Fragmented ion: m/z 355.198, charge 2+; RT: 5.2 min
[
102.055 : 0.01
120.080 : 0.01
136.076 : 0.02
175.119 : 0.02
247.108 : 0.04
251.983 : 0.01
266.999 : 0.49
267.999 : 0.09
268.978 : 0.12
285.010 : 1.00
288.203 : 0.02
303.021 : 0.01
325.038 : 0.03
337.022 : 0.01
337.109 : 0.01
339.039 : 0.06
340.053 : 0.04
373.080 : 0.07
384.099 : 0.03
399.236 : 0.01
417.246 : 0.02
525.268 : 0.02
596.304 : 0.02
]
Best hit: LAFSSGK - 90%
Modifications: none; Monoisotopic mass: 708.3806 Da; Bonds covered: 2 of 6; Measured neutral mass: 708.381 Da
Interpreted peaks: {"525.268": "y5", "596.304": "y6", "120.080": "imm F"}

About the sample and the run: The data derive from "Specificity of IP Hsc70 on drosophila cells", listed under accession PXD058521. The sample originates from Drosophila melanogaster. Sample details: material: cells. Enzyme used for proteolysis: trypsin. Fragmentation was carried out by HCD, with Q Exactive HF as the instrument.